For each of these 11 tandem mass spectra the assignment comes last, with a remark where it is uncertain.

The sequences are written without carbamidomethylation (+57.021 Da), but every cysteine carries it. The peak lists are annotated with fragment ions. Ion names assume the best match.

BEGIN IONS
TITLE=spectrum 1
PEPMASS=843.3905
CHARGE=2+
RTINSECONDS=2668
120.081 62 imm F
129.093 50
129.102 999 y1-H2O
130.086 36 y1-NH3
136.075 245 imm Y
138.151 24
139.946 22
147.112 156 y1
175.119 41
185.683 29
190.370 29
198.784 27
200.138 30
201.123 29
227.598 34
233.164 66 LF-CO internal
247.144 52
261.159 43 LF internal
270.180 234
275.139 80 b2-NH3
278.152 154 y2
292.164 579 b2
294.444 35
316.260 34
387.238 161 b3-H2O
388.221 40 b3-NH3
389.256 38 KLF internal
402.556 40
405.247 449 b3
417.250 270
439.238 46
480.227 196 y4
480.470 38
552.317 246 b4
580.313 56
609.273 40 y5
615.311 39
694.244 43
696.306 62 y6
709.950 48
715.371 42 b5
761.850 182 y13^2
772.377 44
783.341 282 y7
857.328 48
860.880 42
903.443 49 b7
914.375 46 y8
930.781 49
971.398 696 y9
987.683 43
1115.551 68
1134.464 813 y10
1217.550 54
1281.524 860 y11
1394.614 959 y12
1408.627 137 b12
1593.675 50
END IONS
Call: YKLFYGMSSEMAMK (secure, 99%)
Monoisotopic mass: 1684.7663 Da
Taxon: Homo sapiens

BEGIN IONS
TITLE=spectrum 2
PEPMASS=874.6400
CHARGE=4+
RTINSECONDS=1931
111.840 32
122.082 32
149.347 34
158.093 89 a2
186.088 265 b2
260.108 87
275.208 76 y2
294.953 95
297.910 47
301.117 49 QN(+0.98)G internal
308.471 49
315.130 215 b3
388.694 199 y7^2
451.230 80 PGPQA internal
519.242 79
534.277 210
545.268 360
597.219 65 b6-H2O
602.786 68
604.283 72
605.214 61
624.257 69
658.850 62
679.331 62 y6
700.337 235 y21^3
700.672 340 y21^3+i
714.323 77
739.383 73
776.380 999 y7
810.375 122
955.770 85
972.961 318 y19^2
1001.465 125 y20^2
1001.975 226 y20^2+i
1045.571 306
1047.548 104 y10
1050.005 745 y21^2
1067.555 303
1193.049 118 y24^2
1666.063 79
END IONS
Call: NAEQN(+0.98)GPVDGQGDNPGPQAAEQGTDTAVPSDSDKK (uncertain, 40%); else NAEQNGPVDGQ(+0.98)GDNPGPQAAEQGTDTAVPSDSDKK (outside chance, 25%); else NAEQNGPVDGQGDNPGPQAAEQGTDTAVPSDSDKK isolated at M+1 (outside chance, 15%); else NAEQNGPVDGQGDN(+0.98)PGPQAAEQGTDTAVPSDSDKK (outside chance, 5%)
Taxon: Homo sapiens

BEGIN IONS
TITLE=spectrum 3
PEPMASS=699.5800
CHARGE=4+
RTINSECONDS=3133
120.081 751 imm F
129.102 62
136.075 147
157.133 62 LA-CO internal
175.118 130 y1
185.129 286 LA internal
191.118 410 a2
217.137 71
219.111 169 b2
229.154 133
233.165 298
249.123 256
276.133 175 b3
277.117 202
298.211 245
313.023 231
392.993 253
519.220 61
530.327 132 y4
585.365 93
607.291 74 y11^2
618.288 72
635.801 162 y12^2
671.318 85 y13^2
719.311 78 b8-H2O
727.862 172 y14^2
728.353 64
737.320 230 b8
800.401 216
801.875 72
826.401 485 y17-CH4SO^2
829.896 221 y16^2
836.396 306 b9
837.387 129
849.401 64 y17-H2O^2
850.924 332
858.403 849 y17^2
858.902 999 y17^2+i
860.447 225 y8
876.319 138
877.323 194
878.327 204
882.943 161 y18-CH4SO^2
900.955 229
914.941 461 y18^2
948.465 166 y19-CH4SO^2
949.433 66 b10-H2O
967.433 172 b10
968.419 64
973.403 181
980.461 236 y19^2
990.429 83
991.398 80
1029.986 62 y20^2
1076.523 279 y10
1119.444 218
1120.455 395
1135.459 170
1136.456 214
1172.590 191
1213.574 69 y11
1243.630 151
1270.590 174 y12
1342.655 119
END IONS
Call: AFGAGADFVMLGGM(+15.99)LAGHSESGGELIER (secure, 99%)
Monoisotopic mass: 2794.3055 Da
Taxon: Homo sapiens

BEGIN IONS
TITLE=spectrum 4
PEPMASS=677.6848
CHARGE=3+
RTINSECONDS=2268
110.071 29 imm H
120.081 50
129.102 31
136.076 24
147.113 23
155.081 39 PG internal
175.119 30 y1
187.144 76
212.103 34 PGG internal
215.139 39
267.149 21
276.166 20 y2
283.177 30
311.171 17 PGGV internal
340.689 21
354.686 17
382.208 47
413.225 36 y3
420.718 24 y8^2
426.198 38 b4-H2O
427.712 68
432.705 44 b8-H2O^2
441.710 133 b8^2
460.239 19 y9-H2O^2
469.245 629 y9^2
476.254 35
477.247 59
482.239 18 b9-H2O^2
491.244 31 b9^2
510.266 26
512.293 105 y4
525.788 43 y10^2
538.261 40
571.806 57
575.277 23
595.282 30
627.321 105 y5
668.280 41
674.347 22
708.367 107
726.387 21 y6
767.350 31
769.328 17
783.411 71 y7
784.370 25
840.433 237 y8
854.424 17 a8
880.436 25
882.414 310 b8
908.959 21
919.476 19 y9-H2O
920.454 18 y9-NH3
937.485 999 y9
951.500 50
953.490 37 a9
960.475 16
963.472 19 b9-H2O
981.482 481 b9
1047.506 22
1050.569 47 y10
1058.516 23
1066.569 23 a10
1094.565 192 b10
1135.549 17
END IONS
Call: (+43.01)-TIDAHGLMVLPGGVDVHTR (secure, 98%)
Monoisotopic mass: 2030.0367 Da
Taxon: Homo sapiens

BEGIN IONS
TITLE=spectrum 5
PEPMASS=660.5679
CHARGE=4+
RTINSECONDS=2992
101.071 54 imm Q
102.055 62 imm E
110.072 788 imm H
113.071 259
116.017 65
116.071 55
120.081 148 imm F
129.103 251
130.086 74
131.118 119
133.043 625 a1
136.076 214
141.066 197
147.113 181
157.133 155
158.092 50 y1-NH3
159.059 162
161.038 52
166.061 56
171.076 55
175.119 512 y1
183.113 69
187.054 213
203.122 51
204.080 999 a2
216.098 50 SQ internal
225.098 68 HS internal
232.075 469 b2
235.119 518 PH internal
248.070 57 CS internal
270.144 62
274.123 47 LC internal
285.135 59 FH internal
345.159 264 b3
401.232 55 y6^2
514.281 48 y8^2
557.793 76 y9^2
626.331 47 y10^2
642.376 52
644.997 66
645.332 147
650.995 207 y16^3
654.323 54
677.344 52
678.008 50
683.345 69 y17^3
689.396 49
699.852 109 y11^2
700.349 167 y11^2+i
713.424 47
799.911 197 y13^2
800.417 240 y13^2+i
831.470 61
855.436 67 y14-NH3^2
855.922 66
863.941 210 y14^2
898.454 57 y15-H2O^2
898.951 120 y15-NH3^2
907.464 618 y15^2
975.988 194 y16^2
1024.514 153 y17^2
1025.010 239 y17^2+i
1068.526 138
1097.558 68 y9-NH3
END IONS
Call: CALCSPHSQSLFHSPEREVLER (secure, 99%)
Monoisotopic mass: 2638.2380 Da
Taxon: Homo sapiens

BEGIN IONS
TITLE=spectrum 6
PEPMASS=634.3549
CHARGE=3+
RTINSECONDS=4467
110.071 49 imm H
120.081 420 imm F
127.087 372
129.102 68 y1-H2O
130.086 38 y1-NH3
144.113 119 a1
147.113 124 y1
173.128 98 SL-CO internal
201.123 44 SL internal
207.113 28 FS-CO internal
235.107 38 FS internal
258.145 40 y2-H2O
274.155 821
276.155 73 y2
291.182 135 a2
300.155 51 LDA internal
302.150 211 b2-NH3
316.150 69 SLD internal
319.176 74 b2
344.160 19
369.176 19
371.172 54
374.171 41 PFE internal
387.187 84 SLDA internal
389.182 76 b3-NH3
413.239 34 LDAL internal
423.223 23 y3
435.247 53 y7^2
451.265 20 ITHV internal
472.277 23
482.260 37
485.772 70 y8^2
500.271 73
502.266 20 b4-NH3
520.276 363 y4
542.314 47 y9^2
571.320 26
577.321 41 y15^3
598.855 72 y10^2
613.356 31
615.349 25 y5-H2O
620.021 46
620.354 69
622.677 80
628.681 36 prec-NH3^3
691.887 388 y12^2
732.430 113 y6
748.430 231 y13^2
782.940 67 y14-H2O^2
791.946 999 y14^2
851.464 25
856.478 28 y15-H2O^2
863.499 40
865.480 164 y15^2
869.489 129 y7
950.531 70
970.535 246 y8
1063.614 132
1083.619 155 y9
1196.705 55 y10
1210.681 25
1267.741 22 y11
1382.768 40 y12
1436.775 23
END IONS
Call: (+43.01)-KFSLDALITHVLPFEK (probable, 90%); else K(+43.01)FSLDALITHVLPFEK (outside chance, 5%)
Localization is not certain.
Monoisotopic mass: 1900.0458 Da

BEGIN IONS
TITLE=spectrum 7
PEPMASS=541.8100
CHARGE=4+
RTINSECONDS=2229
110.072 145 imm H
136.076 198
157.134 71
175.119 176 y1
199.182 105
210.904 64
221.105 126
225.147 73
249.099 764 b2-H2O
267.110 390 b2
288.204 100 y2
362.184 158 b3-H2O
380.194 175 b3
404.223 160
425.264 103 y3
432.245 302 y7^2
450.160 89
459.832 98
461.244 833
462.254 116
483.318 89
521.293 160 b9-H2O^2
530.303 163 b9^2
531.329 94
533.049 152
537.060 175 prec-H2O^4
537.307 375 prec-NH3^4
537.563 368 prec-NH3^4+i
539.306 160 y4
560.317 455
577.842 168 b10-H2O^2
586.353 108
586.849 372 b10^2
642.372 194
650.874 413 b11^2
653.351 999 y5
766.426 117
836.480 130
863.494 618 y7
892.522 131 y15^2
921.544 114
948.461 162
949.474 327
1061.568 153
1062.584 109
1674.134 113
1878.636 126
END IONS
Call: EHILELRPAIQPLNNHIR isolated at M+1 (probable, 90%)
Monoisotopic mass: 2162.2073 Da
Taxon: Homo sapiens

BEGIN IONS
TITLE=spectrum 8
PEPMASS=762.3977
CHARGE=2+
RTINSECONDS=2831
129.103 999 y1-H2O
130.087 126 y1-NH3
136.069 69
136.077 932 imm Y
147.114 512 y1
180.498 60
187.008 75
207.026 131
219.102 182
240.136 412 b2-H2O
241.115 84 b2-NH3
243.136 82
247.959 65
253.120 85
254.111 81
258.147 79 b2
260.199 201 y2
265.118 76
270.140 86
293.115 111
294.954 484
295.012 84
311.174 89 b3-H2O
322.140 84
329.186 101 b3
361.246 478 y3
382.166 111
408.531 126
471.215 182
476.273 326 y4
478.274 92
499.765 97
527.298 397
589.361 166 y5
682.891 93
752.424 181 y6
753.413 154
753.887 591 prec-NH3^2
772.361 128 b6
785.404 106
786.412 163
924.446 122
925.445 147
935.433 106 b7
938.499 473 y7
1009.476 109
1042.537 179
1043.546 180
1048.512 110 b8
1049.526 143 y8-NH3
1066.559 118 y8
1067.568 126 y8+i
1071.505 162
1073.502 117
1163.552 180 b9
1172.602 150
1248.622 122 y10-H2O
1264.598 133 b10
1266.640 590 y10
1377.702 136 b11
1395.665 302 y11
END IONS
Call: KEAEQWYLDTLK (secure, 99%)
Monoisotopic mass: 1522.7668 Da
Taxon: Homo sapiens

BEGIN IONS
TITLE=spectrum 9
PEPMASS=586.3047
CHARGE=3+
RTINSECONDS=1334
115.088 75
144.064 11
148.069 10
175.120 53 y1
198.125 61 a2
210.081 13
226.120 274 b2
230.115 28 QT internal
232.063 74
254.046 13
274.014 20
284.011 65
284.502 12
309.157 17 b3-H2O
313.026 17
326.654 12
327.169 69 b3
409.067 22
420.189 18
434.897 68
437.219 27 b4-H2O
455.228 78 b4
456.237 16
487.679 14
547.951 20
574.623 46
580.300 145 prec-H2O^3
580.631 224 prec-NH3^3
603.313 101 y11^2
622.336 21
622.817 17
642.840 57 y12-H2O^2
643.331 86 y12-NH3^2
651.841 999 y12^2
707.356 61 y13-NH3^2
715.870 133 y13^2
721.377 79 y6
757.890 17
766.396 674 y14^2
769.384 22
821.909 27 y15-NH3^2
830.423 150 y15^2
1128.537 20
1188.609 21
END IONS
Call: PQTQPPSGSRPPSQHR (probable, 90%)
Monoisotopic mass: 1755.8765 Da
Taxon: Homo sapiens

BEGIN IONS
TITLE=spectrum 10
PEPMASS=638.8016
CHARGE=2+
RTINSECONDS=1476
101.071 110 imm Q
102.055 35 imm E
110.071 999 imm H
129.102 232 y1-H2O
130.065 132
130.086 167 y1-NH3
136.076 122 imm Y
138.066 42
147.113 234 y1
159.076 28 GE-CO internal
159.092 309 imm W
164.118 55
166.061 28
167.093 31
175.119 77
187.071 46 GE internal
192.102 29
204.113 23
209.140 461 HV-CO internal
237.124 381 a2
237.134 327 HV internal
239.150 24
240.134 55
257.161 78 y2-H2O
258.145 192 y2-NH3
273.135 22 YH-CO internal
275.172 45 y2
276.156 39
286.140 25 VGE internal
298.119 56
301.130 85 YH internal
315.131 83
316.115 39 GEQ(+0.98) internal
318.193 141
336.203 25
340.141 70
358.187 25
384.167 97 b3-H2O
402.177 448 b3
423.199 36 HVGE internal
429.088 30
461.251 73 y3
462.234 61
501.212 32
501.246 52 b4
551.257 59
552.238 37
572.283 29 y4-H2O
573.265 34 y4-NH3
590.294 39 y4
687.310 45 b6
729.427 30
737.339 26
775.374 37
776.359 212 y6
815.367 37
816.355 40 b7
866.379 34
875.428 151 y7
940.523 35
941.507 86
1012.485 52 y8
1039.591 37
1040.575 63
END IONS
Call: TYHVGEQ(+0.98)WQK (probable, 85%); else TYHVGEQWQ(+0.98)K (outside chance, 15%)
Localization is not certain.
Monoisotopic mass: 1275.5884 Da
Taxon: Homo sapiens

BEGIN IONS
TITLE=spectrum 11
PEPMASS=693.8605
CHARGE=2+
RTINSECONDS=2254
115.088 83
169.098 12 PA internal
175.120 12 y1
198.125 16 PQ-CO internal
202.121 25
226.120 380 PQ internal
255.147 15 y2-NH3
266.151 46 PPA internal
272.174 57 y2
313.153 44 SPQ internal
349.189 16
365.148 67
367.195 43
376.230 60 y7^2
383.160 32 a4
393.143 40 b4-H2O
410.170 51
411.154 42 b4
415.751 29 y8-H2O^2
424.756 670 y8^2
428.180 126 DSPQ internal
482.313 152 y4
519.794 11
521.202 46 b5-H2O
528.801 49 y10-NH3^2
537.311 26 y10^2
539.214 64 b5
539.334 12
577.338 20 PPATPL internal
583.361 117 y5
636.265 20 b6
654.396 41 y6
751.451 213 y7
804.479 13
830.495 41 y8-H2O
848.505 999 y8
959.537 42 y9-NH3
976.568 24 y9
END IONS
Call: (-17.03)-QDSPQPPATPLPR (secure, 99%)
Monoisotopic mass: 1385.6939 Da
Taxon: Homo sapiens

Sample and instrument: The sample was sourced from Homo sapiens. The proteins were cleaved with trypsin. Peptides were fragmented with HCD.